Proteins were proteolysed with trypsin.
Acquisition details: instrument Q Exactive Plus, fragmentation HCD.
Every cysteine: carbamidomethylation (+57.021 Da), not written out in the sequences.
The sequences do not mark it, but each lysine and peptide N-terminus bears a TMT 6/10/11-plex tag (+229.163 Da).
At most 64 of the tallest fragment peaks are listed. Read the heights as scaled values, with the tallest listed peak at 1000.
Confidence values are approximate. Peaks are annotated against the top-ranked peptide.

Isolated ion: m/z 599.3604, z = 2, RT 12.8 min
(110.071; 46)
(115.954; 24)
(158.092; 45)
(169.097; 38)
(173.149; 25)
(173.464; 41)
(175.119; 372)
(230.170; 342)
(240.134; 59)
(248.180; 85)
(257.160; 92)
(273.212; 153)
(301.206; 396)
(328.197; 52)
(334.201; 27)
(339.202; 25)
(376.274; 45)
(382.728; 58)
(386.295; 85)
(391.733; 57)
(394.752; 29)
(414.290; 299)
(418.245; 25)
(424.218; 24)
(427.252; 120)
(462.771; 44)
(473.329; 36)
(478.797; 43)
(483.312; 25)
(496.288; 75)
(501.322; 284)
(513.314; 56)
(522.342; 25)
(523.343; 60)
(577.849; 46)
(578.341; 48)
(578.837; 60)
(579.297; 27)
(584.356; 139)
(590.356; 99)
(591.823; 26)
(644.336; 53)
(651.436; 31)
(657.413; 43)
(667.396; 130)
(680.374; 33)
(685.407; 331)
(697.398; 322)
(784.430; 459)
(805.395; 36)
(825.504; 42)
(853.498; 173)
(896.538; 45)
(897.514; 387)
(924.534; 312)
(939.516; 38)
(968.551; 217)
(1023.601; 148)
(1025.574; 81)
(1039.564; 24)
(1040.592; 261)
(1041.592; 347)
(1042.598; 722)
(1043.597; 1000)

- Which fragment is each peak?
  784.430 y8 | 301.206 b1 | 897.514 y9 | 175.119 y1 | 230.170 cleaved tag | 685.407 b5 | 697.398 y7 | 924.534 b8 | 414.290 b2 | 501.322 b3 | 853.498 b7 | 273.212 a1 | 1023.601 b9 | 667.396 b5-H2O | 590.356 parent-H2O++ | 257.160 y5++ | 386.295 a2 | 496.288 y5-NH3 | 240.134 int(PAA) | 513.314 y5 | 328.197 y3-NH3 | 896.538 a8 | 158.092 y1-NH3 | 657.413 a5 | 825.504 a7 | 169.097 int(PA) | 473.329 a3 | 680.374 y7-NH3 | 483.312 b3-H2O | 339.202 int(PAAV) | 424.218 int(PSPAA)

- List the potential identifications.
  1) AISPSPAAVR	high

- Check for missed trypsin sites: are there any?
  No missed cleavages.

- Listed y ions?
  y1, y5, y7, y8 and y9.

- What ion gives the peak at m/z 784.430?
  The m/z 784.430 peak is y8, meaning the last 8 residues (SPSPAAVR), charge 1+.

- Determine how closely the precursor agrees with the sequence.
  The m/z calculates to 599.3613, so the error is -1.5 ppm.